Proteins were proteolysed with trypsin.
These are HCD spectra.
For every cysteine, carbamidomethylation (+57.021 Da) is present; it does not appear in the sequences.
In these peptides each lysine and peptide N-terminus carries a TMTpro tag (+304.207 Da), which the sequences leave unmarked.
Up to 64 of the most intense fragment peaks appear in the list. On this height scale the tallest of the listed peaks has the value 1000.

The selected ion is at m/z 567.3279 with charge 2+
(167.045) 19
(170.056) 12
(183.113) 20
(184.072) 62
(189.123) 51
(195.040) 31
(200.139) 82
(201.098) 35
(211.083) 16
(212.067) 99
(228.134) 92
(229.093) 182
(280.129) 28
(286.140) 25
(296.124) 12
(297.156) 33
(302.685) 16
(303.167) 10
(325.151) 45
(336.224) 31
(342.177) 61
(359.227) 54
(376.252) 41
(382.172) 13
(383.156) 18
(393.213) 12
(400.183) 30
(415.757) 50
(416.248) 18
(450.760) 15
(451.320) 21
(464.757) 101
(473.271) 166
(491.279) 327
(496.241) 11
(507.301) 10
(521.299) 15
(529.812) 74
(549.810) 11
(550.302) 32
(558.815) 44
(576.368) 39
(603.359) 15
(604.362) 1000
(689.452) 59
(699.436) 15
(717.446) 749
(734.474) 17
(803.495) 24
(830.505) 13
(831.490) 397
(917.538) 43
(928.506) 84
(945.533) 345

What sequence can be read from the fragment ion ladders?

The precursor m/z of 567.3279 at charge 2+ translates to a neutral mass of 1132.641 Da.

b-ion series, N-terminus onward, starting at 1.007 (a proton):
b1 376.252: +375.245 = A with the terminal +304.21
b2 491.279: +115.027 = D
b3 604.362: +113.083 = L/I
b4 717.446: +113.084 = L/I
b5 831.490: +114.044 = N
b6 945.533: +114.043 = N
(MH+ - H2O) less the final b ion: 170.10 = a gap (could be A + V, or G + L/I, in either order)

The steps fix ADLLNN[170.10], where a mass stands for residues that they leave open. Any L could be I.

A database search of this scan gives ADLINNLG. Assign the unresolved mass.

Gap 170.10 -> LG (170.106)
Calculated mass 1132.641 Da; observed 1132.641 Da.

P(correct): 0.99
Labelled peaks:
m/z 189.123: y2
m/z 200.139: int(IN-CO)
m/z 201.098: int(NN-CO)
m/z 228.134: int(IN)
m/z 229.093: int(NN)
m/z 286.140: y3-NH3
m/z 303.167: y3
m/z 342.177: int(INN)
m/z 376.252: b1
m/z 400.183: y4-NH3
m/z 473.271: b2-H2O
m/z 491.279: b2
m/z 558.815: precursor-NH3++
m/z 576.368: a3
m/z 604.362: b3
m/z 689.452: a4
m/z 699.436: b4-H2O
m/z 717.446: b4
m/z 803.495: a5
m/z 831.490: b5
m/z 917.538: a6
m/z 928.506: b6-NH3
m/z 945.533: b6